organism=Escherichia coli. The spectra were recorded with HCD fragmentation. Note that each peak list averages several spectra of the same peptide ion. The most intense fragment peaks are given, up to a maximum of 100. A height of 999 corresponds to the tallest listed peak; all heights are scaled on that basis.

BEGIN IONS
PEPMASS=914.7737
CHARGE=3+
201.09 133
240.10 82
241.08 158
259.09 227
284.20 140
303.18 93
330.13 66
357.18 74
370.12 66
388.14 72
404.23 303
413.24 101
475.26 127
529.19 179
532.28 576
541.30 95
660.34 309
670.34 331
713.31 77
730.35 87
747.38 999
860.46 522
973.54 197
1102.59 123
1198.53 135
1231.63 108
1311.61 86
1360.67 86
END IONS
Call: ALVEQEPSDNDLAEEELLSQGATQR
Confidence: 99%
Other contenders: none in contention
Mods: none | Calculated mass: 2741.2992 Da | Protein match: RNA polymerase sigma factor RpoS (rpoS, P13445) | Protein's organism: Escherichia coli | Residues whose order the peaks leave open: A1-V3, P7-D11, Q24-R25
Fragment assignments: 201.09 (int AE), 241.08 (int EE-H2O), 259.09 (int EE), 284.20 (b3), 303.18 (y2), 330.13 (int AEE), 357.18 (int VEQ), 370.12 (int EEE-H2O), 388.14 (int EEE), 404.23 (y3), 413.24 (b4), 475.26 (y4), 529.19 (int PSDND), 532.28 (y5), 541.30 (b5), 660.34 (y6), 670.34 (b6), 730.35 (y7-NH3), 747.38 (y7), 860.46 (y8), 973.54 (y9), 1102.59 (y10), 1198.53 (b11), 1231.63 (y11), 1311.61 (b12), 1360.67 (y12)